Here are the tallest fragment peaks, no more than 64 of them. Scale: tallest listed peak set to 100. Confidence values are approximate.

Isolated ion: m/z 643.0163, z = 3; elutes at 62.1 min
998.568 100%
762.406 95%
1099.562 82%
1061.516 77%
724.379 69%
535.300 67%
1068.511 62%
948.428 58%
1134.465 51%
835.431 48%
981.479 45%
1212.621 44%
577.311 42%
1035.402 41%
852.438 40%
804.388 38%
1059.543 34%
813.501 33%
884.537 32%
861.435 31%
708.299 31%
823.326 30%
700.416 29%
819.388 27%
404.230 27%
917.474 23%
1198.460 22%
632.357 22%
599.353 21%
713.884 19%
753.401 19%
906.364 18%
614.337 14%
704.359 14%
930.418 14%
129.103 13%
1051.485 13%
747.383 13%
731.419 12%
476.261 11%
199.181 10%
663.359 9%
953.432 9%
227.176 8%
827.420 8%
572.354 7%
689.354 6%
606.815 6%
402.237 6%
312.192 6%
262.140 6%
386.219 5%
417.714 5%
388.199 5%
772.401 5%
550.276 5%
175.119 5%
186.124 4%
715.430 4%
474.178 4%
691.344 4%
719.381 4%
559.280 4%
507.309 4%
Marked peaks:
y2 +DK 262.140
y5 +KLE 632.357
y6 +D 747.383
y7 +N 861.435
y9++ +TH 550.276
y10 +I 1212.621
y10++ 606.815
y11++ +L 663.359
y12++ +T 713.884
y13++ +P 762.406
b4 404.230
y1-H2O 129.103
y8-NH3 981.479
y13-H2O++ 753.401
y14-NH3++ 827.420
b4-H2O 386.219
int PTL 312.192
Best candidate: AGKFPTLITHNDKLEDK
Probability correct: 99%
PTMs: none | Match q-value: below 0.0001 | Protein match: Ribosomal protein (BN1205_030320, B9PZT4) | Organism: Toxoplasma gondii | Residues whose order the peaks leave open: A1-F4, T9-H10, K13-E15, D16-K17
Further peaks fit a co-eluting peptide: IHVANPVVEM[+15.9949]DGDEMTR, 3+, precursor 643.64. Ions: y1 175.119, b5 535.300, y6 708.299, b7 731.419, y7 823.326

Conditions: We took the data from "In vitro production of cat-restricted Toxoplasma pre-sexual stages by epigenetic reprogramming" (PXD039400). Species listed for the study: Homo sapiens and Toxoplasma gondii RH. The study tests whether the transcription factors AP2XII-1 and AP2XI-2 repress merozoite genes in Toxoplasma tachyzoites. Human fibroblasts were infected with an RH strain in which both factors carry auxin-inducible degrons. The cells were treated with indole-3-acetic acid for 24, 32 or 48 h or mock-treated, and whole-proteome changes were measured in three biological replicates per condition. Sample conditions: strain: RH AP2XII-1 mAID / AP2XI-2 mAID; material: infected human foreskin fibroblast cells; genotype: AP2XII-1 and AP2XI-2 conditional double knockdown (auxin-inducible degron); treatment: indole-3-acetic acid (AP2 depletion); time: 48 h; medium: DMEM with 10% fetal bovine serum. Digestion protease: trypsin. The instrument used was Q Exactive HF.